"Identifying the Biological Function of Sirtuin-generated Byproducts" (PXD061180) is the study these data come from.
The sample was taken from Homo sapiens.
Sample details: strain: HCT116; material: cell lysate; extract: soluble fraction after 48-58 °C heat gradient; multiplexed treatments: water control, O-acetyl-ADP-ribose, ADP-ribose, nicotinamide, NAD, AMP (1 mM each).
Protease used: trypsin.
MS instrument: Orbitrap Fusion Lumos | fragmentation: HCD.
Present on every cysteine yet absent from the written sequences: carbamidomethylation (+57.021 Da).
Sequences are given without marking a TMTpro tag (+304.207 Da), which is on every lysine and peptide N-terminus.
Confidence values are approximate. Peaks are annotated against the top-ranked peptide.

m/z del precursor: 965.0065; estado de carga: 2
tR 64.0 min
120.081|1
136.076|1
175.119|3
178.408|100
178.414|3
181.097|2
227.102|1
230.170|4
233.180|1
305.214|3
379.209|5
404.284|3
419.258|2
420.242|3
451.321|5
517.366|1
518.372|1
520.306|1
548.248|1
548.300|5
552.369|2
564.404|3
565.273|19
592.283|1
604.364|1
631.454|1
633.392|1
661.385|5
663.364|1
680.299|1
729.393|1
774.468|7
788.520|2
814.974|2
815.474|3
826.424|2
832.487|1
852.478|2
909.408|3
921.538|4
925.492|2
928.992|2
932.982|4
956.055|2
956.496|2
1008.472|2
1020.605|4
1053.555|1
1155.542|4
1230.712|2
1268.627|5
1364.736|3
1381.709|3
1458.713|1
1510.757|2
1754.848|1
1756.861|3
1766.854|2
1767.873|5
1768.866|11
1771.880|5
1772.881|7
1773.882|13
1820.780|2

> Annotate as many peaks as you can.
| m/z | ion |
|---|---|
| 120.081 | imm. F |
| 175.119 | y1 |
| 305.214 | tag ion |
| 379.209 | y3 |
| 419.258 | b1 |
| 520.306 | a2 |
| 548.248 | y5-NH3 |
| 548.300 | b2 |
| 565.273 | y5 |
| 633.392 | a3 |
| 661.385 | b3 |
| 680.299 | y6 |
| 774.468 | b4 |
| 909.408 | y8 |
| 921.538 | b5 |
| 956.496 | prec-NH3++ |
| 1008.472 | y9 |
| 1020.605 | b6 |
| 1155.542 | y10 |
| 1268.627 | y11 |
| 1364.736 | b9 |
| 1381.709 | y12 |
| 1510.757 | y13 |

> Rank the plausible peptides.
NEILFVTQDGEGFR (near certain, 99%)

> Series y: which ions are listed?
y1, y3, y5, y6, y8, y9, y10, y11, y12 and y13.

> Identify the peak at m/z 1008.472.
m/z 1008.472: y9, the last 9 residues (VTQDGEGFR), charge 1+.